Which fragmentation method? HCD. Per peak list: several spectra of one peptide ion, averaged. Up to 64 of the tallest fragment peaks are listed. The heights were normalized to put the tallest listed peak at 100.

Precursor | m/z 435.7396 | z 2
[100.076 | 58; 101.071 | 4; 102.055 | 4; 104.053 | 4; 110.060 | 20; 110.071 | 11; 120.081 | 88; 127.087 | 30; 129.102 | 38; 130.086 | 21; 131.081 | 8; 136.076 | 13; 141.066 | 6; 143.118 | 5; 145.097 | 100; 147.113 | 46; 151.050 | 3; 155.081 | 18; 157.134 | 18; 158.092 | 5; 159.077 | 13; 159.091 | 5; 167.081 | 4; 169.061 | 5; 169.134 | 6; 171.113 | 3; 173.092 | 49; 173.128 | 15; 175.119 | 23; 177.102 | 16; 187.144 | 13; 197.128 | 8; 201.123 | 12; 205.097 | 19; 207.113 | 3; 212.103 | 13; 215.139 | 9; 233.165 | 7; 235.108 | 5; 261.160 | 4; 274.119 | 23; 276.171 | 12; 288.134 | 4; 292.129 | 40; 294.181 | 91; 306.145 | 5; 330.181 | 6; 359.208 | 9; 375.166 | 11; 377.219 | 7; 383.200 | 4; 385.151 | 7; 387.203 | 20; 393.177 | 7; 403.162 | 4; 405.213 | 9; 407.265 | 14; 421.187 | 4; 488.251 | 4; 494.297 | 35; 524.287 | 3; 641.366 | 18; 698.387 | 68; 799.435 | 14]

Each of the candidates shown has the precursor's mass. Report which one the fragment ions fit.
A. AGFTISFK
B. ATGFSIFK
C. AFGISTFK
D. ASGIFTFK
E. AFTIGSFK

Answer: B
b and y ions matched in the spectrum: 4 for A, 8 for B, 3 for C, 4 for D and 4 for E.

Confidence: very strong, 99%
Fragment matches: 147.113 -> y1, 294.181 -> y2, 407.265 -> y3, 494.297 -> y4, 641.366 -> y5, 698.387 -> y6, 799.435 -> y7, 173.092 -> b2, 129.102 -> y1-H2O, 130.086 -> y1-NH3, 276.171 -> y2-H2O, 155.081 -> b2-H2O, 212.103 -> b3-H2O, 145.097 -> a2, 131.081 -> int(TG-CO), 141.066 -> int(TG-H2O), 159.077 -> int(TG), 173.128 -> int(SI-CO), 177.102 -> int(GF-CO), 201.123 -> int(SI), 205.097 -> int(GF), 207.113 -> int(FS-CO), 233.165 -> int(IF-CO), 235.108 -> int(FS), 261.160 -> int(IF), 274.119 -> int(GFS-H2O), 288.134 -> int(TGF-H2O), 292.129 -> int(GFS), 306.145 -> int(TGF), 393.177 -> int(TGFS), 405.213 -> int(GFSI), 120.081 -> Imm-F